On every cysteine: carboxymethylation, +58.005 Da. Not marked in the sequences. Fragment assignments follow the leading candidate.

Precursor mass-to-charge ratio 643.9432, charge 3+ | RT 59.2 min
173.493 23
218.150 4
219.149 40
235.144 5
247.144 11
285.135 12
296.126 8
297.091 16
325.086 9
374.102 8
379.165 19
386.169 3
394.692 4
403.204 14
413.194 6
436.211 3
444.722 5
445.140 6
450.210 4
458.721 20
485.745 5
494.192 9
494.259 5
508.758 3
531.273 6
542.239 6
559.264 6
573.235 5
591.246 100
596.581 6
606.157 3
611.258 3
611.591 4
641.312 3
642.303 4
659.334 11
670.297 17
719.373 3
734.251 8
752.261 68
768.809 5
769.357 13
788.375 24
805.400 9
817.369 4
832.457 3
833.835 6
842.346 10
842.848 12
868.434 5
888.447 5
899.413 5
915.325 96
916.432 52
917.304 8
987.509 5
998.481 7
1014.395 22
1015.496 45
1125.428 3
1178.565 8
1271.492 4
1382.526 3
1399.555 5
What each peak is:
  218.150 y(2)
  219.149 a(2)
  247.144 b(2)
  285.135 int. FH
  296.126 y(5)^2+
  297.091 int. YC-CO
  325.086 int. YC
  374.102 int. CPD
  379.165 y(3)
  386.169 int. QEQ
  394.692 b(6)^2+
  413.194 int. FHQ
  445.140 int. PDCA
  450.210 b(7)-NH3^2+
  458.721 b(7)^2+
  494.192 y(4)
  531.273 b(4)
  542.239 int. FHQE
  573.235 y(5)-H2O
  591.246 y(5)
  642.303 b(5)-NH3
  659.334 b(5)
  670.297 b(10)^2+
  734.251 y(6)-H2O
  752.261 y(6)
  768.809 y(12)^2+
  788.375 b(6)
  833.835 y(13)-NH3^2+
  842.346 y(13)^2+
  842.848 y(13)^2+ 13C
  899.413 b(7)-NH3
  915.325 y(7)
  916.432 b(7)
  987.509 a(8)
  998.481 b(8)-NH3
  1014.395 y(8)
  1015.496 b(8)
  1125.428 y(9)-NH3
  1178.565 b(9)
  1271.492 y(10)
  1382.526 y(11)-NH3
  1399.555 y(11)
Match: FVFHQEQVYCPDCAK
Probability: 99%
Modifications: only the fixed ones | Backbone bonds with an ion: 12 of 14 | Observed mass: 1928.808 Da | Order not shown by the fragments: F1-V2, A14-K15

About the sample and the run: This sample is of Sus scrofa origin. Experimental condition: material: vocal fold; treatment: native (not decellularized). The protease here was trypsin. Instrument | Orbitrap Fusion.